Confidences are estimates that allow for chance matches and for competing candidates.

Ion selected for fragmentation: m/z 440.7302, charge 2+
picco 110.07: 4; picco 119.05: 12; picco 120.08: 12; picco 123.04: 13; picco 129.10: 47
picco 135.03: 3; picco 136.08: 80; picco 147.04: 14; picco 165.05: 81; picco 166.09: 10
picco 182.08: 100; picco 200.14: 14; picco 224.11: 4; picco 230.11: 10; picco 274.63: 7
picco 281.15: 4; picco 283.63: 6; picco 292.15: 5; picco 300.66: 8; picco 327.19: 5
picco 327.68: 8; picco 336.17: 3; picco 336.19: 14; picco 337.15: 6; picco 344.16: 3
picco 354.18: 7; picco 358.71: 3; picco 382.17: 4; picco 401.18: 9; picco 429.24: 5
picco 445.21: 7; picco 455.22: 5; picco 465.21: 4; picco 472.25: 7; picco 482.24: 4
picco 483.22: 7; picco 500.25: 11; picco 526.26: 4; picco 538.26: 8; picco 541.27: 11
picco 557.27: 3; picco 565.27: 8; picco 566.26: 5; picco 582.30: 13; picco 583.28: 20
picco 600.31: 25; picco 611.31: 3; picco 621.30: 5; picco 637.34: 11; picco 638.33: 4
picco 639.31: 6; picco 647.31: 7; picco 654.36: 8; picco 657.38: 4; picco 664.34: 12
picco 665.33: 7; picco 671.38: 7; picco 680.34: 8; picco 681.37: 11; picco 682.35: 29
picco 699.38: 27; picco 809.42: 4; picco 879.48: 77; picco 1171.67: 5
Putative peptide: AKTQNGVY
Assignment confidence: 0.99
Modifications: none
Formula: C38H61N11O13
Bond coverage: 5 of 7
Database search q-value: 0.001
Organism: Homo sapiens
Peak labels:
picco 110.07: 4 [?]; picco 119.05: 12 [?]; picco 120.08: 12 [?]; picco 123.04: 13 [?]; picco 129.10: 47 [?]
picco 135.03: 3 [?]; picco 136.08: 80 [immonium Y]; picco 147.04: 14 [?]; picco 165.05: 81 [?]; picco 166.09: 10 [?]
picco 182.08: 100 [y1]; picco 200.14: 14 [b2]; picco 224.11: 4 [?]; picco 230.11: 10 [?]; picco 274.63: 7 [?]
picco 281.15: 4 [y2]; picco 283.63: 6 [?]; picco 292.15: 5 [b6-NH3²⁺]; picco 300.66: 8 [b6²⁺]; picco 327.19: 5 [?]
picco 327.68: 8 [?]; picco 336.17: 3 [?]; picco 336.19: 14 [?]; picco 337.15: 6 [?]; picco 344.16: 3 [int TQN]
picco 354.18: 7 [?]; picco 358.71: 3 [?]; picco 382.17: 4 [?]; picco 401.18: 9 [int TQNG]; picco 429.24: 5 [b4]
picco 445.21: 7 [?]; picco 455.22: 5 [?]; picco 465.21: 4 [?]; picco 472.25: 7 [int KTQN]; picco 482.24: 4 [?]
picco 483.22: 7 [?]; picco 500.25: 11 [?]; picco 526.26: 4 [b5-NH3]; picco 538.26: 8 [?]; picco 541.27: 11 [?]
picco 557.27: 3 [?]; picco 565.27: 8 [?]; picco 566.26: 5 [?]; picco 582.30: 13 [b6-H2O]; picco 583.28: 20 [b6-NH3]
picco 600.31: 25 [b6]; picco 611.31: 3 [?]; picco 621.30: 5 [?]; picco 637.34: 11 [?]; picco 638.33: 4 [?]
picco 639.31: 6 [?]; picco 647.31: 7 [?]; picco 654.36: 8 [?]; picco 657.38: 4 [?]; picco 664.34: 12 [?]
picco 665.33: 7 [?]; picco 671.38: 7 [a7]; picco 680.34: 8 [?]; picco 681.37: 11 [b7-H2O]; picco 682.35: 29 [b7-NH3]
picco 699.38: 27 [b7]; picco 809.42: 4 [y7]; picco 879.48: 77 [?]; picco 1171.67: 5 [?]

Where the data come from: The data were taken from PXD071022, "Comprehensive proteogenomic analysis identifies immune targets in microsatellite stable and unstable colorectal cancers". The sample material stems from Homo sapiens. Experimental condition: material: primary tumor tissue (colon); clinical group: colorectal adenocarcinoma; extract: HLA class I peptides (W6/32 immunoprecipitation). These are peptides measured without any protease digest. The measurements were made on Orbitrap Ascend.